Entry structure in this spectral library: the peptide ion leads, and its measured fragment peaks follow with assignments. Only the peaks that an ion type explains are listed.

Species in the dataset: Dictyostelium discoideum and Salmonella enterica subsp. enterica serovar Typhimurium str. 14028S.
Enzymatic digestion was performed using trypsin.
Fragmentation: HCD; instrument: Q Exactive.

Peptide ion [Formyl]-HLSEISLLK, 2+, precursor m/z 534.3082
mz:102.0550 ab:3 (imm E)
mz:110.0712 ab:41 (imm H)
mz:129.1018 ab:36 (y1-18)
mz:130.0861 ab:28 (y1-17)
mz:138.0654 ab:10 (a1)
mz:147.1123 ab:37 (y1)
mz:166.0604 ab:100 (b1)
mz:173.1282 ab:3 (internal LS-28)
mz:183.1132 ab:3 (internal LS-18)
mz:199.1805 ab:6 (internal LL-28)
mz:201.1223 ab:10 (internal LS)
mz:227.1740 ab:3 (internal LL)
mz:242.1854 ab:3 (y2-18)
mz:251.1498 ab:19 (a2)
mz:260.1953 ab:20 (y2)
mz:261.1330 ab:3 (b2-18)
mz:279.1442 ab:26 (b2)
mz:330.1653 ab:3 (internal LSE)
mz:338.1824 ab:2 (a3)
mz:348.1642 ab:8 (b3-18)
mz:366.1757 ab:2 (b3)
mz:373.2790 ab:3 (y3)
mz:417.1962 ab:4 (internal SEIS)
mz:460.3117 ab:10 (y4)
mz:477.2071 ab:8 (b4-18)
mz:495.2134 ab:16 (b4)
mz:525.3015 ab:28 (parent-18^2)
mz:573.3945 ab:4 (y5)
mz:590.2941 ab:6 (b5-18)
mz:608.3010 ab:13 (b5)
mz:677.3200 ab:25 (b6-18)
mz:695.3320 ab:13 (b6)
mz:702.4354 ab:3 (y6)
mz:789.4701 ab:32 (y7)
mz:790.4043 ab:9 (b7-18)
mz:902.5452 ab:10 (y8)
Reliability: very likely, 90%